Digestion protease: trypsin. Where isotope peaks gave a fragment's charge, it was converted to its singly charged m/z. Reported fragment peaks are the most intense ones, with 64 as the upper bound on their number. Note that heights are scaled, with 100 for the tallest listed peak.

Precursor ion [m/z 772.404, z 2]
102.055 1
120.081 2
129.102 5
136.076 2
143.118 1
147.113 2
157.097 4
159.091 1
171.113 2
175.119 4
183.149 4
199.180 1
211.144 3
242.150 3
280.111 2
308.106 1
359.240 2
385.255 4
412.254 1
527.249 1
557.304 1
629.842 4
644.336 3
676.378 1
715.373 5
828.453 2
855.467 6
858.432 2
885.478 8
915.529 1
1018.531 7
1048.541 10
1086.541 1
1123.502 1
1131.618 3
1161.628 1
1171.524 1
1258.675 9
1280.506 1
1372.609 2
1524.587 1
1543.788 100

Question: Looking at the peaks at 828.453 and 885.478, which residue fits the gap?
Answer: Taking the difference yields 57.025, in agreement with glycine (G), residue mass 57.021.

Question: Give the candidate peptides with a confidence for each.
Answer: GVEPIYGLASGDPLR (fairly confident)

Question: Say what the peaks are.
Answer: y1 +R 175.119, y3 +PL 385.255, y5 +GD 557.304, y6 +S 644.336, y7 +A 715.373, y8 +L 828.453, y9 +G 885.478, y10 +Y 1048.541, y11 +I 1161.628, y12 +P 1258.675, y12++ 629.842, b2 +GV 157.097, a2 129.102, internal GLA 242.150, immonium E 102.055, immonium Y 136.076